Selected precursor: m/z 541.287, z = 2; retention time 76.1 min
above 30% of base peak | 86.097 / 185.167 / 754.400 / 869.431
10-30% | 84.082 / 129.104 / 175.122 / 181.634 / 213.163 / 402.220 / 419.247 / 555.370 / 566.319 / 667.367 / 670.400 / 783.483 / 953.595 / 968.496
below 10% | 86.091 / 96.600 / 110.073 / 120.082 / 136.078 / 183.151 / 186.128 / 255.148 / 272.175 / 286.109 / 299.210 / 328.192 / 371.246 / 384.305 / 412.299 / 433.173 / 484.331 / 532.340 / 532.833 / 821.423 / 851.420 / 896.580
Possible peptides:
1) LVDSTFPFR 98%
PTMs: none | Formula: C51H76N12O14 | Monoisotopic mass: 1080.5604 Da | Intensity explained: 64% | Bonds covered: 7 of 8 | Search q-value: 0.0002 | Measured neutral mass: 1080.559 Da
Annotation: imm. L/I at 86.097, imm. F at 120.082, y1 at 175.122, a2 at 185.167, b2 at 213.163, b3 at 328.192, y3-NH3 at 402.220, y3 at 419.247, y4 at 566.319, y5 at 667.367, y6 at 754.400, y7-H2O at 851.420, y7 at 869.431, y8 at 968.496
Looks chimeric with: KGLLDAIVPR, 2+, precursor 541.34. Ions: b2 at 186.128, y2 at 272.175, b3 at 299.210, y3 at 371.246, b4 at 412.299, y4 at 484.331, y5 at 555.370, y6 at 670.400, y7 at 783.483, y9 at 953.595

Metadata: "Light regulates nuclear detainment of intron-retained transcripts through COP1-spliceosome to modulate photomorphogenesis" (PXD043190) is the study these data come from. Sample source (organism): Arabidopsis thaliana. Sample conditions: genotype: DCS3 overexpression (HA tag); treatment: immunoprecipitation bait DCS3 (HA tag). Proteins were subjected to digestion with trypsin. Data were collected with HCD fragmentation on Orbitrap Fusion.